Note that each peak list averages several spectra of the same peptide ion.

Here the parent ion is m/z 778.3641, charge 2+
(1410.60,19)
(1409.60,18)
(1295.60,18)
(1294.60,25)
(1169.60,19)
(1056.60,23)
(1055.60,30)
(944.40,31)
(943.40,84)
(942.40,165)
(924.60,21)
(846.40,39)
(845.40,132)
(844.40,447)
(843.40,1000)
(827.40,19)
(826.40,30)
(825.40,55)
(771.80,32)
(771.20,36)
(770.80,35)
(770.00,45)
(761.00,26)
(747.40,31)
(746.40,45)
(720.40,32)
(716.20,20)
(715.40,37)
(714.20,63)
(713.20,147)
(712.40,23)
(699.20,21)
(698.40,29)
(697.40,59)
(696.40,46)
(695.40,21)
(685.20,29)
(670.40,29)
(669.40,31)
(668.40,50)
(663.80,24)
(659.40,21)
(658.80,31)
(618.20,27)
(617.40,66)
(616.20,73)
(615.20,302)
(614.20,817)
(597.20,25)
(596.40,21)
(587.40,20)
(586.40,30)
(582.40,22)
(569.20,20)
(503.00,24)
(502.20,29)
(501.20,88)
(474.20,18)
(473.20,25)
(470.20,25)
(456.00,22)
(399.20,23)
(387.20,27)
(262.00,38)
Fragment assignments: 262.00 is y2, 399.20 is y3, 470.20 is y4, 746.40 is y6, 843.40 is y7, 942.40 is y8, 1055.60 is y9, 1169.60 is y10, 658.80 is y11 2+, 387.20 is b3, 501.20 is b4, 614.20 is b5, 713.20 is b6, 1294.60 is b11, 1409.60 is b12, 825.40 is y7-H2O, 596.40 is b5-H2O, 597.20 is b5-NH3, 695.40 is b6-H2O, 473.20 is a4, 502.20 is b4 13C, 615.20 is b5 13C, 714.20 is b6 13C, 844.40 is y7 13C, 943.40 is y8 13C, 1056.60 is y9 13C, 1295.60 is b11 13C, 1410.60 is b12 13C
Leading candidate: Q(-17.03)QM(+15.99)NLVPEFAHDK
Certainty: firm, 99%
Modified residues: cyclisation to pyroglutamate on Q1 and oxidation on M3 | Intensity explained: 74% | Bonds covered: 10 of 12

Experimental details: The sample was taken from Danio rerio. The fragments were produced by CID. Low-resolution MS/MS; allow 0.5 m/z on fragment masses.